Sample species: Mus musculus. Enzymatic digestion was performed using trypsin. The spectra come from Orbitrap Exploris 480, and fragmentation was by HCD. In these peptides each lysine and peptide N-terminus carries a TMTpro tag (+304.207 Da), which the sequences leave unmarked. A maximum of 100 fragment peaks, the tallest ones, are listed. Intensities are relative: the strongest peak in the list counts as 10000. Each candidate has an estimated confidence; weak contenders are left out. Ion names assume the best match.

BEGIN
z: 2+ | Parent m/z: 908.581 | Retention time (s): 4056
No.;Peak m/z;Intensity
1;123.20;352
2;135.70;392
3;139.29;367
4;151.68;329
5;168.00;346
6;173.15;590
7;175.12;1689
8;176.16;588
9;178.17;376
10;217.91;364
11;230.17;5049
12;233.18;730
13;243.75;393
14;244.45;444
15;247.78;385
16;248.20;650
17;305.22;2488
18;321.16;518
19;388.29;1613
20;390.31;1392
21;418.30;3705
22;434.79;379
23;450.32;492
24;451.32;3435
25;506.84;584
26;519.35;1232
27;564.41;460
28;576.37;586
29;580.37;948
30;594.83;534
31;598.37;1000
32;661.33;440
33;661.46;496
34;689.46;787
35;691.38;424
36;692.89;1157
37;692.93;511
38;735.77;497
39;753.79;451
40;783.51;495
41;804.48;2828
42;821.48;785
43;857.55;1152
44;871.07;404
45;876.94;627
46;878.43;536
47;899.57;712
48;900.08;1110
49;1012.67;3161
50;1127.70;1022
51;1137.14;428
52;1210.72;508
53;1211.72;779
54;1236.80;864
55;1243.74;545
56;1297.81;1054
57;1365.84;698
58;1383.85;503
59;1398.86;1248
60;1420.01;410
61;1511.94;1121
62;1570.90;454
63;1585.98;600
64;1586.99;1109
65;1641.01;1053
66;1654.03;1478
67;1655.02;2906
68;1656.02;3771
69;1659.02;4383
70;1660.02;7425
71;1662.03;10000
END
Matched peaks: 305.22 (cleaved tag); 390.31 (a1); 418.30 (b1); 451.32 (y1); 519.35 (b2); 576.37 (b3); 580.37 (y2); 661.46 (a4); 689.46 (b4); 804.48 (b5); 899.57 (prec-H2O²⁺); 900.08 (prec-H2O²⁺ iso1); 1012.67 (y3); 1127.70 (y4); 1236.80 (b6); 1297.81 (y6); 1365.84 (b7); 1398.86 (y7)
Ranked matches:
- LTGLDKEK, 0.99
Formula: C63[13C]21H145N13[15N]6O23
Calculated monoisotopic mass: 1815.1287 Da
Matched intensity: 30%
Cleavages seen: 7 of 7
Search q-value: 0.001
Neutral mass: 1815.147 Da